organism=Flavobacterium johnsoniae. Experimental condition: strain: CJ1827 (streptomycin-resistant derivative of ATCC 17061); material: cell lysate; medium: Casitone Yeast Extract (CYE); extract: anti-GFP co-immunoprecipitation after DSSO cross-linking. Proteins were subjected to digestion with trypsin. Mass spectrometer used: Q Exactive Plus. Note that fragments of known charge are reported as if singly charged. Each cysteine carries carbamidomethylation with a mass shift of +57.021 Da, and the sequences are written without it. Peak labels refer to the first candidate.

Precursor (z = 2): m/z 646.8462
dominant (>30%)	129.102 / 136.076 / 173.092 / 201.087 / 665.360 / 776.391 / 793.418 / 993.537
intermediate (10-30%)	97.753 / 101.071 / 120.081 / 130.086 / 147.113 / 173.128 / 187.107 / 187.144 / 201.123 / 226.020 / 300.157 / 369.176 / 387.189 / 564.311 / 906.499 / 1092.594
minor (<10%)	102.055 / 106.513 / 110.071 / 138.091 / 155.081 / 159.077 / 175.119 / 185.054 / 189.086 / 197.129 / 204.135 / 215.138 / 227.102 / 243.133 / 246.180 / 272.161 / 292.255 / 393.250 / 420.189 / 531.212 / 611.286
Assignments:
147.113	y1 +K
246.180	y2 +V
393.250	y3 +F
564.311	y5 +GN
665.360	y6 +T
793.418	y7 +Q
906.499	y8 +L
993.537	y9 +S
1092.594	y10 +V
201.087	b2 +AE
300.157	b3 +V
387.189	b4 +S
129.102	y1-H2O
130.086	y1-NH3
776.391	y7-NH3
369.176	b4-H2O
173.092	a2
272.161	a3
159.077	int(TG)
173.128	int(SL-CO)
187.107	int(VS)
201.123	int(SL)
420.189	int(TGNF)
101.071	imm Q
102.055	imm E
120.081	imm F
ID: AEVSLQTGNFVK
Confidence in the match: confident
Chemical formula: C57H93N15O19
Precursor error: +0.5 ppm
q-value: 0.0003
From protein: Beta-glucosidase (SAMN05444388_11740, A0A1M5VGR1)
Position in protein: 582-593
Order taken from the database: A1-E2, G8-N9